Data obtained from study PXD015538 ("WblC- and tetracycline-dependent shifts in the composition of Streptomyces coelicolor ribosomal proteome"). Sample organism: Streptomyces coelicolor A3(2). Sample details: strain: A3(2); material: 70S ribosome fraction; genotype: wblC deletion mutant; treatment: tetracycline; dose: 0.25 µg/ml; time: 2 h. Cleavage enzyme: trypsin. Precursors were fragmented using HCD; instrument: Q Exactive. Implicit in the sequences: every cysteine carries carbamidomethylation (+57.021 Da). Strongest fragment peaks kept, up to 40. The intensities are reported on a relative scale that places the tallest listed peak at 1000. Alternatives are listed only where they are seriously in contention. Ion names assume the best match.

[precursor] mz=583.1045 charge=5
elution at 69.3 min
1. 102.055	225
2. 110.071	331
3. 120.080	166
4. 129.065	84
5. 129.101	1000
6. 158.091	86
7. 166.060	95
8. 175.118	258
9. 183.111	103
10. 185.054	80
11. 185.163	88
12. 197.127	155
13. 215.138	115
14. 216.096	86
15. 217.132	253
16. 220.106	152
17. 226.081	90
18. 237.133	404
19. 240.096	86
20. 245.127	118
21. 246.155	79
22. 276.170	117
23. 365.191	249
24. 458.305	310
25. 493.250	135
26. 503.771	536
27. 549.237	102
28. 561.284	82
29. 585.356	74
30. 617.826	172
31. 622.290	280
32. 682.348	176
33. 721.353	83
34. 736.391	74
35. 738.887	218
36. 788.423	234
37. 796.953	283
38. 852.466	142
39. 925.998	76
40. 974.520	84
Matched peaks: 102.055 immonium E; 110.071 immonium H; 120.080 immonium F; 158.091 y(1)-NH3+; 175.118 y(1)+; 217.132 internal PF-CO; 237.133 b(2)+; 245.127 internal PF; 246.155 y(2)+; 276.170 internal FK; 365.191 b(3)+; 458.305 y(4)+; 493.250 b(4)+; 503.771 y(8)++; 549.237 internal DNRY; 561.284 y(9)++; 617.826 y(10)++; 622.290 b(5)+; 682.348 y(11)++; 721.353 b(6)+; 736.391 y(6)+; 738.887 y(12)++; 788.423 y(13)++; 852.466 y(14)++; 925.998 y(15)++; 974.520 y(16)++
ID: VHQQEVNEPFKVLELDNRYDVIAR
Estimated probability: 0.99
Other candidates: -
Modifications: none; Mass error: -4.4 ppm; Matched intensity: 67%; Cleavages seen: 18 of 23; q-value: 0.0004; Protein: Small ribosomal subunit protein uS9 (rpsI, Q53875); Location: 82-105; Stretches of unproven order: V1-H2, N7-E8, N17-R18, Y19-D20, V21-I22